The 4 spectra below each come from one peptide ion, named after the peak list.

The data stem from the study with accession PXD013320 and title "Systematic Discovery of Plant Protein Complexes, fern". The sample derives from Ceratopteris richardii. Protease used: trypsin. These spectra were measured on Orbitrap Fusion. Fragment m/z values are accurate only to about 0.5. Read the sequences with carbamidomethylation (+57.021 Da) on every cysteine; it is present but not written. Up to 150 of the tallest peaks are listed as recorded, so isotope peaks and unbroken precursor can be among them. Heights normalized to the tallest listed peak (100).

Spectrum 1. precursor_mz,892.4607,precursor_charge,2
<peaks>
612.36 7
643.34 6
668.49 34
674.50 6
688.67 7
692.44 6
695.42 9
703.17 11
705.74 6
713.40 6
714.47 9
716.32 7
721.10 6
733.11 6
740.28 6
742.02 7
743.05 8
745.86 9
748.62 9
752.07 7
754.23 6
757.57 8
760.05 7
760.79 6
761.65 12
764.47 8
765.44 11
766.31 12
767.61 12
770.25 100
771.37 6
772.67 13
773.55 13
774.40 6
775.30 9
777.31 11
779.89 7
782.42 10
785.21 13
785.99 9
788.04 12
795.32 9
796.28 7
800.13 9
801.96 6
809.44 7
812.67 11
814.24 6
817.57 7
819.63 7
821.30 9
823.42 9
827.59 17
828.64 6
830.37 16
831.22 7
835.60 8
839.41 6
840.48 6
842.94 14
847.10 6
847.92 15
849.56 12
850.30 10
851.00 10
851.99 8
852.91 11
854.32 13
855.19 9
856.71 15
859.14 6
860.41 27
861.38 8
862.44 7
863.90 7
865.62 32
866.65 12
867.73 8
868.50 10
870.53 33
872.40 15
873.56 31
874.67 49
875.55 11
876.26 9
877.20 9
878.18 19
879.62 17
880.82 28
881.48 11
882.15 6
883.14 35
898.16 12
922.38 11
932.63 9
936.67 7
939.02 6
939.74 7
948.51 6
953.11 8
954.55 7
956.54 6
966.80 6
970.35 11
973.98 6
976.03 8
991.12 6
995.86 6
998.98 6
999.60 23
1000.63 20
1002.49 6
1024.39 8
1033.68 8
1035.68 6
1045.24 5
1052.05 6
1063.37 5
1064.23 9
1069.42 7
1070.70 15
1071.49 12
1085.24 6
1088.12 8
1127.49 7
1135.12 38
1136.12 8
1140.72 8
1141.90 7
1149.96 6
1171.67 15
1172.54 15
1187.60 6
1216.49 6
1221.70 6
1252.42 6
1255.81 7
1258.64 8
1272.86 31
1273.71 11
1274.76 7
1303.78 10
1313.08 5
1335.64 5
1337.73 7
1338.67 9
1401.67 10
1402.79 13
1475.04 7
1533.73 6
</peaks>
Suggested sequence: LMHETTATALAYGIYK isolated at M+1
Certainty: very high, 99%
Not ruled out: none
Peak labels:
| m/z | ion |
|---|---|
| 714.47 | y6 |
| 827.59 | y7 |
| 999.60 | y9 |
| 1070.70 | y10 |
| 1171.67 | y11 |
| 1272.86 | y12 |
| 770.25 | y14 2+ |
| 835.60 | y15 2+ |
| 612.36 | b5 |
| 713.40 | b6 |
| 956.54 | b9 |
| 1140.72 | b11 |
| 1303.78 | b12 |
| 695.42 | b6-H2O |
| 883.14 | parent-H2O 2+ |
| 828.64 | y7 isotope |
| 1141.90 | b11 isotope |
| 1273.71 | y12 isotope |

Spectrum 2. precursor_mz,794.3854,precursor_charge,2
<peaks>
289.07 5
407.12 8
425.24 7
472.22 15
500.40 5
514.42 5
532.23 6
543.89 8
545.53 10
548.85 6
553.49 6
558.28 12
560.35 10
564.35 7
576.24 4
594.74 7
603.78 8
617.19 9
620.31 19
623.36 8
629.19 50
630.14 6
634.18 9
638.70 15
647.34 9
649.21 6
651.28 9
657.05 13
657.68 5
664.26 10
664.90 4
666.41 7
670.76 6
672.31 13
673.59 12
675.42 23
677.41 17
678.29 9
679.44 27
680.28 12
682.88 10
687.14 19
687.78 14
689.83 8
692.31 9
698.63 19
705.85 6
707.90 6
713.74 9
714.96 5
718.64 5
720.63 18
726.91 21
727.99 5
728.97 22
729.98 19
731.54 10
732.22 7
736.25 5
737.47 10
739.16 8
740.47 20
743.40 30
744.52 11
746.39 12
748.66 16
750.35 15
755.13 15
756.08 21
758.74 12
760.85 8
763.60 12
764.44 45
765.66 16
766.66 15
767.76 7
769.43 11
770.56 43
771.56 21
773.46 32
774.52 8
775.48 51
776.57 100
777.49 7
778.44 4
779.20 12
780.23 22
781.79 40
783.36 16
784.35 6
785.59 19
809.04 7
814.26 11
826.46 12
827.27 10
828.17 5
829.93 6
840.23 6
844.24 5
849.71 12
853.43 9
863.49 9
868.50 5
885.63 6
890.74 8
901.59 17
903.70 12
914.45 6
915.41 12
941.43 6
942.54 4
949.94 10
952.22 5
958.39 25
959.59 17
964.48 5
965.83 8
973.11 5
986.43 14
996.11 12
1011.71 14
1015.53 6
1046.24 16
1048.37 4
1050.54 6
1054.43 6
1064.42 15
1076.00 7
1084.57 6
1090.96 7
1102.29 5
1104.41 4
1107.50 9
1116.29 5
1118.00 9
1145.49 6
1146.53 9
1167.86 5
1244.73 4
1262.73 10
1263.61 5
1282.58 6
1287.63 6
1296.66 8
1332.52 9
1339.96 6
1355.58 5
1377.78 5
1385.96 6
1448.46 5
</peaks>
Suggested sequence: VLIDCATANPDGQGR isolated at M+1
Certainty: high, 90%
Not ruled out: none
Peak labels:
| m/z | ion |
|---|---|
| 532.23 | y5 |
| 629.19 | y6 |
| 743.40 | y7 |
| 814.26 | y8 |
| 915.41 | y9 |
| 986.43 | y10 |
| 1146.53 | y11 |
| 687.78 | y13 2+ |
| 672.31 | b6 |
| 773.46 | b7 |
| 958.39 | b9 |
| 1355.58 | b13 |
| 826.46 | b8-H2O |
| 941.43 | b9-NH3 |
| 630.14 | y6 isotope |
| 774.52 | b7 isotope |
| 942.54 | b9-NH3 isotope |

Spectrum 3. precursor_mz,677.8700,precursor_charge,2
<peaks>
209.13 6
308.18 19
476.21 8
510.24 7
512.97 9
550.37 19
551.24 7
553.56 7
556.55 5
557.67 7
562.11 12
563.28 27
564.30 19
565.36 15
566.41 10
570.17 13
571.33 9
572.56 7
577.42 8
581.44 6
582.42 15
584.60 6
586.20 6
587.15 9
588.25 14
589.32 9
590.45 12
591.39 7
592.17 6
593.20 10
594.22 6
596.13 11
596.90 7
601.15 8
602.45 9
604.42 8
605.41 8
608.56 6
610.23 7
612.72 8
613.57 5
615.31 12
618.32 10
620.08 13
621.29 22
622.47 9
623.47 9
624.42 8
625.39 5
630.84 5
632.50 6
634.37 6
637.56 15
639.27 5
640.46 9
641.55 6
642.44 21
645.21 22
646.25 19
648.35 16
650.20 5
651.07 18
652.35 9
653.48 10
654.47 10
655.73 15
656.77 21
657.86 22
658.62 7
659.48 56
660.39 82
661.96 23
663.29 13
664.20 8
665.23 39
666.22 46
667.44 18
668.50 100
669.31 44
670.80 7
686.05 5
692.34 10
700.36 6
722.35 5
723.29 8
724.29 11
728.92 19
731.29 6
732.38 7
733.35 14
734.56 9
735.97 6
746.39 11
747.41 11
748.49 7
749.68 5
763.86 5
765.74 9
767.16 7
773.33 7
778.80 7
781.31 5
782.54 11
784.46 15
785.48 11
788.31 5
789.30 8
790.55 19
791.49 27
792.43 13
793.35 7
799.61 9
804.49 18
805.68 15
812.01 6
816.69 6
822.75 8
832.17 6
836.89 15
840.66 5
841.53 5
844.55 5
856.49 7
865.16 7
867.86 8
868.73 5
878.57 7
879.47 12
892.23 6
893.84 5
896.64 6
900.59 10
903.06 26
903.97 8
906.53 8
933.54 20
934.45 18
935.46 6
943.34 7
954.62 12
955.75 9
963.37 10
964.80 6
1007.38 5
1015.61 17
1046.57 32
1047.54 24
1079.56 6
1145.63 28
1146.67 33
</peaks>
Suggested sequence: AHVLEAAVSSLEK isolated at M+1
Certainty: high, 90%
Not ruled out: none
Peak labels:
| m/z | ion |
|---|---|
| 476.21 | y4 |
| 563.28 | y5 |
| 733.35 | y7 |
| 804.49 | y8 |
| 933.54 | y9 |
| 1046.57 | y10 |
| 1145.63 | y11 |
| 209.13 | b2 |
| 308.18 | b3 |
| 550.37 | b5 |
| 621.29 | b6 |
| 692.34 | b7 |
| 791.49 | b8 |
| 878.57 | b9 |
| 773.33 | b8-H2O |
| 668.50 | parent-H2O 2+ |
| 551.24 | b5 isotope |
| 622.47 | b6 isotope |
| 792.43 | b8 isotope |
| 1047.54 | y10 isotope |

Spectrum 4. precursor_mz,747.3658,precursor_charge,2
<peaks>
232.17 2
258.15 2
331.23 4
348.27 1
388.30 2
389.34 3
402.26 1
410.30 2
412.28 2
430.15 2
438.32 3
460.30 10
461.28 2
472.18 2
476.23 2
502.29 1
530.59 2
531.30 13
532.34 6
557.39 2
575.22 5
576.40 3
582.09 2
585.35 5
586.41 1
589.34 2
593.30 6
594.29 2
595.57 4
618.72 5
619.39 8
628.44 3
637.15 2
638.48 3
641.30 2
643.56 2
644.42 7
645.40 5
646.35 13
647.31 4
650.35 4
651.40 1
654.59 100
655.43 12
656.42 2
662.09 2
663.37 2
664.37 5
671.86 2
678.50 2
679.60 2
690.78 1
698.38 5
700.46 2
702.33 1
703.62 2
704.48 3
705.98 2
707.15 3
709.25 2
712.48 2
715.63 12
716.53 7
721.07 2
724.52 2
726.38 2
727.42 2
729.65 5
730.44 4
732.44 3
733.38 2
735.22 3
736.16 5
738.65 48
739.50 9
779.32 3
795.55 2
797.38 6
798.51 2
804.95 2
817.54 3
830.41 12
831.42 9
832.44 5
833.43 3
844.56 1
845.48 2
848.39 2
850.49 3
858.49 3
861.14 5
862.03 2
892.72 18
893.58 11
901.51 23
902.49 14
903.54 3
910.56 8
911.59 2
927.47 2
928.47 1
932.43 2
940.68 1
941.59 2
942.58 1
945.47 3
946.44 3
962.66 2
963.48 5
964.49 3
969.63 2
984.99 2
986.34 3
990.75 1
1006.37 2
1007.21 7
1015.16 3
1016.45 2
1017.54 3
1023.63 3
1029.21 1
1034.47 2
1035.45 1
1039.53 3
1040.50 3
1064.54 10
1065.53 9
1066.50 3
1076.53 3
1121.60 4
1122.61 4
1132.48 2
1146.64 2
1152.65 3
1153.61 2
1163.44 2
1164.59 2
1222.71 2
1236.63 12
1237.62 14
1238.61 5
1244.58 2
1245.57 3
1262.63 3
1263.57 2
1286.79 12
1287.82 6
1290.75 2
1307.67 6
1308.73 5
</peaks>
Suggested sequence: SVAN[Deamidated]GYADALAEVGR
Certainty: high, 95%
Not ruled out: none
Peak labels:
| m/z | ion |
|---|---|
| 232.17 | y2 |
| 331.23 | y3 |
| 460.30 | y4 |
| 531.30 | y5 |
| 644.42 | y6 |
| 715.63 | y7 |
| 830.41 | y8 |
| 901.51 | y9 |
| 1064.54 | y10 |
| 1121.60 | y11 |
| 1236.63 | y12 |
| 1307.67 | y13 |
| 654.59 | y13 2+ |
| 430.15 | b5 |
| 593.30 | b6 |
| 664.37 | b7 |
| 779.32 | b8 |
| 850.49 | b9 |
| 963.48 | b10 |
| 1034.47 | b11 |
| 1262.63 | b13 |
| 698.38 | y7-NH3 |
| 412.28 | b5-H2O |
| 575.22 | b6-H2O |
| 646.35 | b7-H2O |
| 945.47 | b10-H2O |
| 1016.45 | b11-H2O |
| 1017.54 | b11-NH3 |
| 1244.58 | b13-H2O |
| 1245.57 | b13-NH3 |
| 738.65 | parent-H2O 2+ |
| 461.28 | y4 isotope |
| 594.29 | b6 isotope |
| 716.53 | y7 isotope |
| 902.49 | y9 isotope |
| 964.49 | b10 isotope |
| 1035.45 | b11 isotope |
| 1263.57 | b13 isotope |
| 1308.73 | y13 isotope |